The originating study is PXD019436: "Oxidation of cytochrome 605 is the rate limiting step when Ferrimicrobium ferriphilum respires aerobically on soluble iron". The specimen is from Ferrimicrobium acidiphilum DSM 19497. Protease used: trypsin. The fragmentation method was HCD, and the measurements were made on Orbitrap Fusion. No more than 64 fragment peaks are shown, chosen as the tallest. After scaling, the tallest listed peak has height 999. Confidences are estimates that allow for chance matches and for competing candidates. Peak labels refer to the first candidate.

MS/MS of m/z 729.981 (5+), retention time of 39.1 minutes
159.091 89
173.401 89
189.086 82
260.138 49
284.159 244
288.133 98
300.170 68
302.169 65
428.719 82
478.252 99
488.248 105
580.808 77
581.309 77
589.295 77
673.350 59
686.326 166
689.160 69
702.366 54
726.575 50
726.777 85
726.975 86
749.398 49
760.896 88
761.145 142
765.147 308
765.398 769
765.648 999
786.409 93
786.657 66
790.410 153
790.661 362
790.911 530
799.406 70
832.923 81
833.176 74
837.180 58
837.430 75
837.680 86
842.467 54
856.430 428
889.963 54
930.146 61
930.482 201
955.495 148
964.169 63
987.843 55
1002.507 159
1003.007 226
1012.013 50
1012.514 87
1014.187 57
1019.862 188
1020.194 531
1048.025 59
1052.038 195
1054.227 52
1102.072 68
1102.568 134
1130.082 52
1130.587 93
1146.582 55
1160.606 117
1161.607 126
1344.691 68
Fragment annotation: 686.326 is y6, 799.406 is y7 +I, 856.430 is y8 +G, 428.719 is y8 2+, 478.252 is y9 2+ +V, 1012.013 is y19 2+, 930.146 is y26 3+, 1019.862 is y29 3+ +PAT, 189.086 is b2 +ST, 302.169 is b3 +I, 488.248 is b4 +W, 589.295 is b5 +T, 1003.007 is y19-H2O 2+, 1130.587 is y22-H2O 2+, 284.159 is b3-H2O, 726.575 is precursor-NH3 5+, 159.091 is imm W, 726.777 is precursor-NH3 5+ isotope, 726.975 is precursor-NH3 5+ 2nd isotope, 1012.514 is y19 2+ isotope, 1020.194 is y29 3+ isotope
Top hit: STIWTPATPLHYALATGGLREQ(deam)PEVVGITM(ox)GPHK [70%]